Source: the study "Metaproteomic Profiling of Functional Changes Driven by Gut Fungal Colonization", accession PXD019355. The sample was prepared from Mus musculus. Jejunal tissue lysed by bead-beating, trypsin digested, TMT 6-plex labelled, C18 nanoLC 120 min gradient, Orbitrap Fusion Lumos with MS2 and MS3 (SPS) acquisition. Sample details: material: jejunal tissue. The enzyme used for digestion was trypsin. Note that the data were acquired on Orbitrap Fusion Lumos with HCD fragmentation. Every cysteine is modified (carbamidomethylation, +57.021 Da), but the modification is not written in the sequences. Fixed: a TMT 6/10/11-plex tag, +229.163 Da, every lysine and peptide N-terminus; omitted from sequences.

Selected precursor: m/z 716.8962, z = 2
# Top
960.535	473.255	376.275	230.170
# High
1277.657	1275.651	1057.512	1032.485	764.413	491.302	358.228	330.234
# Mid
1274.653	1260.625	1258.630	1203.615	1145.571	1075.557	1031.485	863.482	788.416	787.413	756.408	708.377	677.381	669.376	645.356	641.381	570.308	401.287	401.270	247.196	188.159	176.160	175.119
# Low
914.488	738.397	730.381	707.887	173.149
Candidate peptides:
1) QDPVSWDK | secure
Modifications: only the fixed ones
Formula: C59[13C]8H103N13[15N]2O19
Theoretical neutral mass: 1431.7764 Da
Mass error: +1.0 ppm
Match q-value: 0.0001
From protein: Sucrase-isomaltase, intestinal (Mgam, A0A571BF69)
Location: 1566-1573
Precursor neutral mass: 1431.778 Da
Residues whose order the peaks leave open: none
Explained peaks:
y1 376.275
y2 491.302
y3 677.381
y4 764.413
y5 863.482
y6 960.535
y7 1075.557
b1 358.228
b2 473.255
b3 570.308
b4 669.376
b5 756.408
b7 1057.512
b5-H2O 738.397
a1 330.234
a4 641.381
precursor-H2O++ 707.887
precursor-NH3++ 708.377
whole tag 230.170
Another precursor seems to contribute: QNSLDEDLIR, charge 2, m/z 716.39; its peaks: y1 175.119, y3 401.287, y5 645.356, b5 787.413, b7 1031.485